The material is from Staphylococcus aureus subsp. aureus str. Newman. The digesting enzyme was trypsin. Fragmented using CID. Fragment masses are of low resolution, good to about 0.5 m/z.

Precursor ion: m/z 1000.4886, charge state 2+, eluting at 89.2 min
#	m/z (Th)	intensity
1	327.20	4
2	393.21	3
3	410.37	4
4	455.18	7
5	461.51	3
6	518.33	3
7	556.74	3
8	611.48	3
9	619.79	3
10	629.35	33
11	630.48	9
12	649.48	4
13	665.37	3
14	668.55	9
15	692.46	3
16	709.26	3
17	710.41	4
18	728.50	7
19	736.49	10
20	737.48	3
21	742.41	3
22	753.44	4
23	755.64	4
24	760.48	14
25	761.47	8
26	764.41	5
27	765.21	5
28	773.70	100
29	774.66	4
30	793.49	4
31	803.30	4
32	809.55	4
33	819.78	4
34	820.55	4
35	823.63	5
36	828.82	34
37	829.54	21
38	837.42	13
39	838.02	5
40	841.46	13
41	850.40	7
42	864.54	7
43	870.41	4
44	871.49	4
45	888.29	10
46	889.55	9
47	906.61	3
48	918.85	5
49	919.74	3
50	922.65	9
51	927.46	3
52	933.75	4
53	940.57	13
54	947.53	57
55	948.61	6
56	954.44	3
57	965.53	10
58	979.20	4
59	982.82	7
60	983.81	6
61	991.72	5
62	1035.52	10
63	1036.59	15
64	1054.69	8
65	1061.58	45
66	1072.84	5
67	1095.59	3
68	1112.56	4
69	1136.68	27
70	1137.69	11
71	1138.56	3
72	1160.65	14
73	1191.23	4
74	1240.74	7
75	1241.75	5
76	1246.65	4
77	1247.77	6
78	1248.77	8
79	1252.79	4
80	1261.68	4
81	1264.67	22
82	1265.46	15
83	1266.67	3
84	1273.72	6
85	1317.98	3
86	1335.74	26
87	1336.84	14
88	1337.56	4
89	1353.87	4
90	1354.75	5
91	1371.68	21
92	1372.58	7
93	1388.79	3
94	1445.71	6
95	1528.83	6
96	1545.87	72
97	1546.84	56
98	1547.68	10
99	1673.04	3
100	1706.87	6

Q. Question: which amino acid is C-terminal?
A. Lysine, i.e. K.

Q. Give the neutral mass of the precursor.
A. It is 1998.963 Da, since (m/z − 1.00728) × 2 gives that value.

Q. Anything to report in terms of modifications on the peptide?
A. None.

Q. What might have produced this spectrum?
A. YYQPLAQTFQMPTHFK
Confidence in the match: near certain, 99%
Also possible: nothing close

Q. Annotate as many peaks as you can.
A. [(629.35, "y(5)"), (760.48, "y(6) +M"), (1035.52, "y(8) +FQ"), (518.33, "y(8)^2"), (1136.68, "y(9) +T"), (1264.67, "y(10) +Q"), (1335.74, "y(11) +A"), (668.55, "y(11)^2"), (1545.87, "y(13) +PL"), (773.70, "y(13)^2"), (837.42, "y(14)^2 +Q"), (327.20, "b(2) +YY"), (455.18, "b(3) +Q"), (665.37, "b(5) +PL"), (736.49, "b(6) +A"), (864.54, "b(7) +Q"), (965.53, "b(8) +T"), (1112.56, "b(9) +F"), (1240.74, "b(10) +Q"), (1371.68, "b(11) +M"), (1706.87, "b(14) +PTH"), (611.48, "y(5)-H2O"), (742.41, "y(6)-H2O"), (870.41, "y(7)-H2O"), (871.49, "y(7)-NH3"), (1246.65, "y(10)-H2O"), (1528.83, "y(13)-NH3"), (947.53, "b(8)-H2O"), (1095.59, "b(9)-NH3"), (1354.75, "b(11)-NH3"), (630.48, "y(5) iso1"), (737.48, "b(6) iso1"), (761.47, "y(6) iso1"), (1137.69, "y(9) iso1"), (1241.75, "b(10) iso1"), (1336.84, "y(11) iso1"), (1372.58, "b(11) iso1"), (1546.84, "y(13) iso1")]